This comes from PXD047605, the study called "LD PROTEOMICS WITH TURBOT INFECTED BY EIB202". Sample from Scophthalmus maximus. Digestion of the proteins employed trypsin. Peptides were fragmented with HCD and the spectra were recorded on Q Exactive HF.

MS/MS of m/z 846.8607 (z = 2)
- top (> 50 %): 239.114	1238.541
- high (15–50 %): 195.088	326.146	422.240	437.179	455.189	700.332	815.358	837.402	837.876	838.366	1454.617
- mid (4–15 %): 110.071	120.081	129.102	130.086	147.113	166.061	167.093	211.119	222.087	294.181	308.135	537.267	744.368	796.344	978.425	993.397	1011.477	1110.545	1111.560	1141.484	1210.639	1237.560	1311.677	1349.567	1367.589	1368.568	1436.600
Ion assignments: 147.113 = y1+, 294.181 = y2+, 422.240 = y4+, 537.267 = y5+, 700.332 = y6+, 815.358 = y7+, 978.425 = y8+, 1141.484 = y9+, 1238.541 = y10+, 1367.589 = y11+, 1454.617 = y12+, 796.344 = y13++, 239.114 = b2+, 326.146 = b3+, 455.189 = b4+, 993.397 = b8+, 129.102 = y1-H2O+, 130.086 = y1-NH3+, 1349.567 = y11-H2O+, 1436.600 = y12-H2O+, 308.135 = b3-H2O+, 437.179 = b4-H2O+, 211.119 = a2+, 110.071 = imm(H), 120.081 = imm(F)
Interpretation: THSEPYYN[Deamidated]YDGAFK (0.99)
Mods: deamidation on N8 | Elemental formula: C78H101N17O26 | Error: -2.1 ppm | Explained intensity: 74% | Bond coverage: 12 of 13 | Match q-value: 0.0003